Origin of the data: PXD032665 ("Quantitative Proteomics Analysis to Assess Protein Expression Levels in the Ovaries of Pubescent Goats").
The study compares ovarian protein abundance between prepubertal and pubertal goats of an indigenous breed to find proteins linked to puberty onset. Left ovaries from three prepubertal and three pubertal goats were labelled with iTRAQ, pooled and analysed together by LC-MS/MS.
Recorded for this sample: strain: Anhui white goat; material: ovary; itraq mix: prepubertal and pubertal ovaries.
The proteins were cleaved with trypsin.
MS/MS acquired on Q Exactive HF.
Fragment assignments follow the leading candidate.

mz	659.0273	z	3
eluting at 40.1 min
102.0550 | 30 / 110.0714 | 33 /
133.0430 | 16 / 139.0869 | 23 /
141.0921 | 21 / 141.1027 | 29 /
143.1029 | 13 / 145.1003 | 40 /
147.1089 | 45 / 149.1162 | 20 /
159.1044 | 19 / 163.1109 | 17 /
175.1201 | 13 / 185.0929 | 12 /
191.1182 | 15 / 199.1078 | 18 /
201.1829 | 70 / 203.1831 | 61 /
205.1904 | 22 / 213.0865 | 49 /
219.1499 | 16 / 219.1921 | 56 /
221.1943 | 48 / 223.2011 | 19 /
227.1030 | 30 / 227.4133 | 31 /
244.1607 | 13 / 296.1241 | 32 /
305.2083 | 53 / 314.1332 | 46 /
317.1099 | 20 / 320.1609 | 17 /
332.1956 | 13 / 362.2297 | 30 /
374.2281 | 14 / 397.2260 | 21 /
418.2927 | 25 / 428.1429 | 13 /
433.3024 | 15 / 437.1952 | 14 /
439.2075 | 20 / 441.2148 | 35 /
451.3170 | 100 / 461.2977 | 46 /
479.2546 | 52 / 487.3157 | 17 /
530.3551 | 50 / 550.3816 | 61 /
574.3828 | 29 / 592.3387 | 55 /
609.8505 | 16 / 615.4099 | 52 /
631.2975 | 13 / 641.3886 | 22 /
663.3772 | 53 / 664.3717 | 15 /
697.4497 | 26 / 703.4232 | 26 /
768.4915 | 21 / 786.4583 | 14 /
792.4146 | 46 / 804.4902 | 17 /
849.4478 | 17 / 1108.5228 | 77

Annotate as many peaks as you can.
y1 +K(+304.21) = 451.3170, y2 +V = 550.3816, y3 +F = 697.4497, y4 +A = 768.4915, b1 +(+304.21)-C(+71.04) = 479.2546, b2 +L = 592.3387, b3 +A = 663.3772, b4 +E = 792.4146, b5 +G = 849.4478, b8 +SGD = 1108.5228, y1-H2O = 433.3024, GSGD internal = 317.1099, E immonium = 102.0550, tag ion = 305.2083

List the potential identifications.
(+304.21)-C(+71.04)LAEGSGDVAFVK(+304.21), 90%

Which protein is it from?
Serotransferrin (A0A8C2P2V7), residues 218 to 230 (shared; other genes: 2).

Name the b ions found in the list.
b1, b2, b3, b4, b5 and b8.

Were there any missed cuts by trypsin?
It has none.

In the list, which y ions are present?
y1, y2, y3 and y4.